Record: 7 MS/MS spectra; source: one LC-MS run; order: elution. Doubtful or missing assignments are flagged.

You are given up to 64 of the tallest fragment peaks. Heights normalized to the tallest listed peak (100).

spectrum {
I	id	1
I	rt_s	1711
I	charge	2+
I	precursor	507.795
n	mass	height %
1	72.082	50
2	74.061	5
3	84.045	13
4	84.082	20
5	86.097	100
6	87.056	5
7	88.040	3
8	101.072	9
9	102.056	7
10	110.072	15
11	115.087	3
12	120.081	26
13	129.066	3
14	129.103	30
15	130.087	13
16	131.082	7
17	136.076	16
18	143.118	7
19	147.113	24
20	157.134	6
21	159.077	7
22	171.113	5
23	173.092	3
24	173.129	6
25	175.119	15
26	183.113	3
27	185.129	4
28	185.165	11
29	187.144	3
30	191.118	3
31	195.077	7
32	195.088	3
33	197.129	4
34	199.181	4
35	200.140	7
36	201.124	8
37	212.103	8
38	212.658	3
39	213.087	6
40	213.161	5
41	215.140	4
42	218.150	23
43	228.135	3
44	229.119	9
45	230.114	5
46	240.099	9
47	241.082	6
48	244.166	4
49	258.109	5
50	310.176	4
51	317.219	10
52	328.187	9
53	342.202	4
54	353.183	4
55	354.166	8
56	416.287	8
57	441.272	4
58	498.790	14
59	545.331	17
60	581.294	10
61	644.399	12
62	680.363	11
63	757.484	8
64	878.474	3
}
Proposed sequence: QELVEVVAK
How sure: 90%
Other candidates: nothing close
Bonds covered: 7 of 8
Fragment ions:
| m/z | ion |
|---|---|
| 86.097 | immonium L/I |
| 72.082 | immonium V |
| 129.103 | y1-H2O |
| 147.113 | y1 |
| 218.150 | y2 |
| 84.082 | immonium K-NH3 |
| 545.331 | y5 |
| 498.790 | precursor-H2O++ |
| 84.045 | immonium E-H2O |
| 130.087 | y1-NH3 |
| 644.399 | y6 |
| 680.363 | b6-H2O |
| 185.165 | internal LV-CO |
| 581.294 | b5-H2O |
| 317.219 | y3 |
| 229.119 | internal VE |
| 240.099 | b2-H2O |
| 328.187 | internal VEV |
| 101.072 | a1 |
| 354.166 | b3-NH3 |
| 416.287 | y4 |
| 201.124 | y2-NH3 |
| 757.484 | y7 |
| 200.140 | y2-H2O |
| 143.118 | internal VA-CO |
| 102.056 | immonium E |
| 241.082 | b2-NH3 |
| 230.114 | a2 |
| 171.113 | internal VA |
| 213.161 | internal LV |
| 258.109 | b2 |
| 353.183 | b3-H2O |
| 342.202 | internal ELV |
| 310.176 | internal VEV-H2O |
| 441.272 | internal LVEV |

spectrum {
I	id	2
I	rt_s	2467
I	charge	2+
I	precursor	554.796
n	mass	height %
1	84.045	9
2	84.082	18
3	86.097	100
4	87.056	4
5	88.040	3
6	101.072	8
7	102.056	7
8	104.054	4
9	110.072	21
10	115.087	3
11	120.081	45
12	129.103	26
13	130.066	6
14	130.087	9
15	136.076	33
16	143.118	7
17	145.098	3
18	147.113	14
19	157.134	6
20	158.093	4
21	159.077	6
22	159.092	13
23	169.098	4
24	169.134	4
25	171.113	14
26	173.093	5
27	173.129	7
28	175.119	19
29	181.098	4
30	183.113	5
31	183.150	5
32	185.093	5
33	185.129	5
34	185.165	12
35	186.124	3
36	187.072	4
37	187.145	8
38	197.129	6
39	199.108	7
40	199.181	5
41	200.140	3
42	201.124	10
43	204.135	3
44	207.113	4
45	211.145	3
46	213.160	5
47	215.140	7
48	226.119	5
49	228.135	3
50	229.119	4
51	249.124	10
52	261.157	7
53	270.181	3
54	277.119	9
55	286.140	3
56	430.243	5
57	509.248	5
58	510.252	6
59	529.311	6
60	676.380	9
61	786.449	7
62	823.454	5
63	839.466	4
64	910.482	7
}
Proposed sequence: TPSFFVSPAR
How sure: 95%
Other candidates: nothing close
Bonds covered: 6 of 9
Fragment ions:
| m/z | ion |
|---|---|
| 120.081 | immonium F |
| 175.119 | y1 |
| 171.113 | a2 |
| 676.380 | y6 |
| 199.108 | b2 |
| 910.482 | y8 |
| 529.311 | y5 |
| 430.243 | y4 |
| 823.454 | y7 |
| 158.093 | y1-NH3 |
| 181.098 | b2-H2O |
| 286.140 | b3 |

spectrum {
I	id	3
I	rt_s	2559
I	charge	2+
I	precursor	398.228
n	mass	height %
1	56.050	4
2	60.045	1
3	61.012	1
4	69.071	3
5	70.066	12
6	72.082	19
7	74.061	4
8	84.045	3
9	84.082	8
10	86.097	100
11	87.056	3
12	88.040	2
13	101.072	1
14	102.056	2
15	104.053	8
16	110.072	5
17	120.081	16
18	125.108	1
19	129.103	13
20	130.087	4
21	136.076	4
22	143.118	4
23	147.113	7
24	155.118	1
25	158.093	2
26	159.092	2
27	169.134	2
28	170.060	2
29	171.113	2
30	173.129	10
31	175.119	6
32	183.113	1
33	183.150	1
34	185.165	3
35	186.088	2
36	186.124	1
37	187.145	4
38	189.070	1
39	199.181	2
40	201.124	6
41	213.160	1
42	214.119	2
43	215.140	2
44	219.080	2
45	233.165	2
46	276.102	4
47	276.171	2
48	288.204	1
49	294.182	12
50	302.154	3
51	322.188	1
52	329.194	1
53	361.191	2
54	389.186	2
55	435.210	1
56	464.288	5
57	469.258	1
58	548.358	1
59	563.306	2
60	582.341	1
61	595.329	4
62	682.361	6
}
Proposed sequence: LSMGIFK
How sure: 95%
Other candidates: nothing close
Bonds covered: 6 of 6
Fragment ions:
| m/z | ion |
|---|---|
| 86.097 | immonium L/I |
| 120.081 | immonium F |
| 129.103 | y1-H2O |
| 294.182 | y2 |
| 173.129 | a2 |
| 84.082 | immonium K-NH3 |
| 104.053 | immonium M |
| 147.113 | y1 |
| 682.361 | y6 |
| 201.124 | b2 |
| 464.288 | y4 |
| 143.118 | internal GI-CO |
| 276.102 | internal SMG |
| 595.329 | y5 |
| 130.087 | y1-NH3 |
| 302.154 | internal MGI |
| 361.191 | a4 |
| 171.113 | internal GI |
| 276.171 | y2-H2O |
| 389.186 | b4 |
| 219.080 | internal SM |
| 183.113 | b2-H2O |
| 189.070 | internal MG |
| 60.045 | immonium S |

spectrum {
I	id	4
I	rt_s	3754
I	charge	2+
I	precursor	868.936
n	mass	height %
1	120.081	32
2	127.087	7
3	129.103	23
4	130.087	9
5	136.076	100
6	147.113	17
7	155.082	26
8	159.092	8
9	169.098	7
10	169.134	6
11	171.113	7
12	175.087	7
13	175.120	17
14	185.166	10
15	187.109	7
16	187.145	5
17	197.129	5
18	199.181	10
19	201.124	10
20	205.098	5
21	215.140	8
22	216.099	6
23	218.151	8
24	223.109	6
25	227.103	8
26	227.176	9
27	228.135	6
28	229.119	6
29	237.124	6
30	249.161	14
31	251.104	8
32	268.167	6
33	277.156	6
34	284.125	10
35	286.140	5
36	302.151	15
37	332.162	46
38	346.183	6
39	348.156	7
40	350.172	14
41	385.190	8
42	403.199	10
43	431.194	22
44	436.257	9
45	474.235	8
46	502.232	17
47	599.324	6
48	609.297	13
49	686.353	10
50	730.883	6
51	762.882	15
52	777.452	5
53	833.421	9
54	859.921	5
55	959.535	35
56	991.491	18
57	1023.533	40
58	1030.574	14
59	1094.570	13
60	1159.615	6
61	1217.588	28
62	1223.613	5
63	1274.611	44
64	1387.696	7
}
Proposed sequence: VSYLGPEGTFSYFAAK
How sure: 99%
Other candidates: nothing close
Bonds covered: 11 of 15
Fragment ions:
| m/z | ion |
|---|---|
| 136.076 | immonium Y |
| 332.162 | b3-H2O |
| 1274.611 | y12 |
| 120.081 | immonium F |
| 1217.588 | y11 |
| 155.082 | internal GP |
| 129.103 | y1-H2O |
| 991.491 | y9 |
| 147.113 | y1 |
| 350.172 | b3 |
| 249.161 | internal YL-CO |
| 609.297 | y11++ |
| 686.353 | y6 |
| 284.125 | internal GPE |
| 201.124 | y2-NH3 |
| 130.087 | y1-NH3 |
| 833.421 | y7 |
| 436.257 | y4 |
| 251.104 | internal SY |
| 218.151 | y2 |
| 227.103 | internal PE |
| 187.109 | b2 |
| 127.087 | internal GP-CO |
| 171.113 | internal LG |
| 169.098 | b2-H2O |
| 1387.696 | y13 |
| 223.109 | internal SY-CO |
| 599.324 | y5 |
| 277.156 | internal YL |
| 268.167 | internal LGP |
| 859.921 | precursor-H2O++ |

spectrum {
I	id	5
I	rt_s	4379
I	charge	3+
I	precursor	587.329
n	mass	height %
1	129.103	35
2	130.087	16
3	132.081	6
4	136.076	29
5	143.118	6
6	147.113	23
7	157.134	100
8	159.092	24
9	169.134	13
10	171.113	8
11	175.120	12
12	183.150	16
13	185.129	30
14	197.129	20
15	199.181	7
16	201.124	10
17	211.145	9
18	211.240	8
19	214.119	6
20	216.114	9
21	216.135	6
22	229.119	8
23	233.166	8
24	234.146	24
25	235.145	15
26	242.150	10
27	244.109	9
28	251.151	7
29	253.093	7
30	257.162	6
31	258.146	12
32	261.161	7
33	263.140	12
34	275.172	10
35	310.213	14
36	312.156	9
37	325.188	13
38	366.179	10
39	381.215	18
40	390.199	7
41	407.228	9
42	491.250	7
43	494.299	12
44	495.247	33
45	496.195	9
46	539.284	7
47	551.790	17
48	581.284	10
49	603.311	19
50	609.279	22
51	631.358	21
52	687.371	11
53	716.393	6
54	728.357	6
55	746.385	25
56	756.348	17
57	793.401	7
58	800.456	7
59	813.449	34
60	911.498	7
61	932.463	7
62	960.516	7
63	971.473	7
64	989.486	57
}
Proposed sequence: VYIDPVLFPINVDQK
How sure: 99%
Other candidates: nothing close
Bonds covered: 10 of 14
Fragment ions:
| m/z | ion |
|---|---|
| 129.103 | y1-H2O |
| 813.449 | y7 |
| 136.076 | immonium Y |
| 147.113 | y1 |
| 603.311 | y5 |
| 130.087 | y1-NH3 |
| 235.145 | a2 |
| 310.213 | internal PVL |
| 325.188 | internal PIN |
| 258.146 | y2-NH3 |
| 263.140 | b2 |
| 687.371 | b6 |
| 275.172 | y2 |
| 407.228 | y7++ |
| 312.156 | internal DPV |
| 539.284 | internal PINVD |
| 390.199 | y3 |
| 960.516 | y8 |
| 491.250 | b4 |
| 800.456 | b7 |
| 716.393 | y6 |
| 257.162 | y2-H2O |

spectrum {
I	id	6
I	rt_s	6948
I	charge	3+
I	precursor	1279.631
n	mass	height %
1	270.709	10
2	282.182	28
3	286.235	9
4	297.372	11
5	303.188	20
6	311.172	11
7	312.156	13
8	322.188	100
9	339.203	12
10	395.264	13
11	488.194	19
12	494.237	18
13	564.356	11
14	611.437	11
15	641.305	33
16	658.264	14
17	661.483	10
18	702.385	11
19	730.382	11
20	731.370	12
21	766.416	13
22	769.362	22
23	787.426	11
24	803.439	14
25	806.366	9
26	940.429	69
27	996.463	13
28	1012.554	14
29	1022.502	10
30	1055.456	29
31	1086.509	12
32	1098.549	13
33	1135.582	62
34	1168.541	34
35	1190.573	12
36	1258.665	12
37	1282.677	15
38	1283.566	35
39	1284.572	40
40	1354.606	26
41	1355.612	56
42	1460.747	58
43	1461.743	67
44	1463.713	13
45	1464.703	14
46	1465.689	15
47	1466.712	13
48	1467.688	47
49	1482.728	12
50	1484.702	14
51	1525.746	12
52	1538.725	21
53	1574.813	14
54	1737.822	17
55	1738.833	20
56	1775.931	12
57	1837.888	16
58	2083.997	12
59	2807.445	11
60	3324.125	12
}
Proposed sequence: no reliable match

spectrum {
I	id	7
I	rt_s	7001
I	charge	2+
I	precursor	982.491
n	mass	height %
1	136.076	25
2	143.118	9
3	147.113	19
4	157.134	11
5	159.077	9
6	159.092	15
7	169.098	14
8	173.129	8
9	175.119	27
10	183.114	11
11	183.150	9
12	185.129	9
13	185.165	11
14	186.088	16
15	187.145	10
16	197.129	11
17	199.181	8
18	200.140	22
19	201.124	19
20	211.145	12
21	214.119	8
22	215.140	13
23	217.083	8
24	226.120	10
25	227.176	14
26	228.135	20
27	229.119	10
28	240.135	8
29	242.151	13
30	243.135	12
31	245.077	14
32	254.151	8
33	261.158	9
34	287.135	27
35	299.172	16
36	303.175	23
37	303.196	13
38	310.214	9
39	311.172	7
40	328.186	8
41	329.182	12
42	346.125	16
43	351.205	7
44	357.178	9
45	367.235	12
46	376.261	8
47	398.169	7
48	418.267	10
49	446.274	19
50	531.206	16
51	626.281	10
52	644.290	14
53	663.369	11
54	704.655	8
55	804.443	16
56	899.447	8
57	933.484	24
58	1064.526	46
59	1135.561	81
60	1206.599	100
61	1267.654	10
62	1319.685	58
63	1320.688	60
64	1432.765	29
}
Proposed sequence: no reliable match

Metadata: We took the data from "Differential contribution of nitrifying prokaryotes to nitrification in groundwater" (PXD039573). The study asks how complete ammonia oxidizers (comammox Nitrospira), ammonia-oxidizing bacteria and archaea contribute to nitrification in oligotrophic carbonate-rock groundwater with different ammonium and oxygen levels. Metaproteomics of filtered groundwater biomass from four wells (oxic and oxygen-deficient aquifers) was used to confirm in situ expression of nitrification proteins, alongside qPCR, amplicon, metagenomic and 15N-incubation data. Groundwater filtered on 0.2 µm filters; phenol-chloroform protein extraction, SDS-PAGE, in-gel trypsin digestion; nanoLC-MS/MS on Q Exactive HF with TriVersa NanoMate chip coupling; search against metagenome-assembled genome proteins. Recorded for this sample: material: groundwater filter biomass (0.2 µm); setting: karstic carbonate rock aquifer groundwater; extract: phenol-chloroform protein extract, in-gel tryptic digest. Enzyme: trypsin. The peptide ions were fragmented by HCD; the mass spectrometer was Q Exactive HF.